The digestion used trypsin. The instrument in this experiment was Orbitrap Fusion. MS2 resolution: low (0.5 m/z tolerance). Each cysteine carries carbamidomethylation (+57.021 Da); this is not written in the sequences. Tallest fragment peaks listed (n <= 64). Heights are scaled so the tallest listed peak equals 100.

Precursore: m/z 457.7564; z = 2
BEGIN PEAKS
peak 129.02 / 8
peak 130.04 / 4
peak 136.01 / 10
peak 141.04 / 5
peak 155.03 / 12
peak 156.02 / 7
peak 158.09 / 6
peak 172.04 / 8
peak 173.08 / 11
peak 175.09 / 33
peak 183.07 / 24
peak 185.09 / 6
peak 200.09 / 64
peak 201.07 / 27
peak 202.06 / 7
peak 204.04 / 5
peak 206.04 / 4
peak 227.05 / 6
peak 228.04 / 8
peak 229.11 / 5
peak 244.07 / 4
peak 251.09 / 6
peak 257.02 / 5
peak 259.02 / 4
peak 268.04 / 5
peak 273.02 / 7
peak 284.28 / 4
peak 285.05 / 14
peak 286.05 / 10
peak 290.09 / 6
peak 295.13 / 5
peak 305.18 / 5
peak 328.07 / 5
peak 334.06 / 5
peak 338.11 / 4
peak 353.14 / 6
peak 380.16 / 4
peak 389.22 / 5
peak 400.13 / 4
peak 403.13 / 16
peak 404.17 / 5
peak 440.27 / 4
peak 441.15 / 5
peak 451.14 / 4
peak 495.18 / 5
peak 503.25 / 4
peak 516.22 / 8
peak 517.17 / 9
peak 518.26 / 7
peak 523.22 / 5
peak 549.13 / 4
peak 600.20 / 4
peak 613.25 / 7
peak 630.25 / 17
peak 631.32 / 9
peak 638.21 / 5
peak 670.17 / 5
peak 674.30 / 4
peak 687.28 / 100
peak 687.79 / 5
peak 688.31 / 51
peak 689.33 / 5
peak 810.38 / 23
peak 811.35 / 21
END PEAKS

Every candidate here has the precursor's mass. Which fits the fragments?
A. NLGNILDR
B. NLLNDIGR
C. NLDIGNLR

(A)
Matches (b and y ions) = 9 for A, 3 for B and 3 for C.

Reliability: very strong
Fragment ions: y1-NH3 = 158.09, y1 = 175.09, a2 = 200.09, b2 = 228.04, a3 = 257.02, b3-NH3 = 268.04, y2-NH3 = 273.02, b3 = 285.05, y2 = 290.09, y3 = 403.13, y3 iso1 = 404.17, b5-NH3 = 495.18, y4 = 516.22, y5-NH3 = 613.25, y5 = 630.25, y5 iso1 = 631.32, y6 = 687.28